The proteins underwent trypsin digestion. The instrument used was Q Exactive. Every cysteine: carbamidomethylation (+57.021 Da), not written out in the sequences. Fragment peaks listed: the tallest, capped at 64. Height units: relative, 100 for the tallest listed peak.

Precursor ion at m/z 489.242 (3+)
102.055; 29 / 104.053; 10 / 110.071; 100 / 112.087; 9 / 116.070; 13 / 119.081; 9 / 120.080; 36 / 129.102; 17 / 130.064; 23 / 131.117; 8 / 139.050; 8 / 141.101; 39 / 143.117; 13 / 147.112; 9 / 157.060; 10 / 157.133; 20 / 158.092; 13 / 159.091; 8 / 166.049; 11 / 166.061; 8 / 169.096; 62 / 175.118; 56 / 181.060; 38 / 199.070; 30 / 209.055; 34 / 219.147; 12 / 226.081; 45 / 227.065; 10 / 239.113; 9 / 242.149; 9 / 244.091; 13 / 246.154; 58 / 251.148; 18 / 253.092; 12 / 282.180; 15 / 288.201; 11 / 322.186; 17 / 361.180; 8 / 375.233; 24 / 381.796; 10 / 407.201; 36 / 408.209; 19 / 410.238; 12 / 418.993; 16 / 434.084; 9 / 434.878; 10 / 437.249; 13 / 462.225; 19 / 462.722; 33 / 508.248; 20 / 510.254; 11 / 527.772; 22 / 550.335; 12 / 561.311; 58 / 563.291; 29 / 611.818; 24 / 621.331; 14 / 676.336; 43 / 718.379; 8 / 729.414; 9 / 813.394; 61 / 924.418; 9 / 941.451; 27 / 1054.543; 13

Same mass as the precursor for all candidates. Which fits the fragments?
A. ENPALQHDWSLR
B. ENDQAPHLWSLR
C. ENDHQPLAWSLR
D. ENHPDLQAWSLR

The peptide is ENPALQHDWSLR (A). In terms of matched b and y ions, the counts are 13 for A, 6 for B, 6 for C and 7 for D.

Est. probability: 0.99
Peak annotations:
102.055 → a1
110.071 → imm H
112.087 → imm R-NH3
141.101 → PA-CO internal
158.092 → y1-NH3
159.091 → imm W
169.096 → PA internal
175.118 → y1
226.081 → b2-H2O
227.065 → b2-NH3
242.149 → LQ internal
244.091 → b2
253.092 → HD internal
282.180 → PAL internal
288.201 → y2
375.233 → y3
407.201 → y6(2+)
410.238 → PALQ internal
462.225 → y7-H2O(2+)
527.772 → y8(2+)
561.311 → y4
563.291 → y9(2+)
611.818 → y10(2+)
676.336 → y5
813.394 → y6
924.418 → y7-NH3
941.451 → y7
1054.543 → y8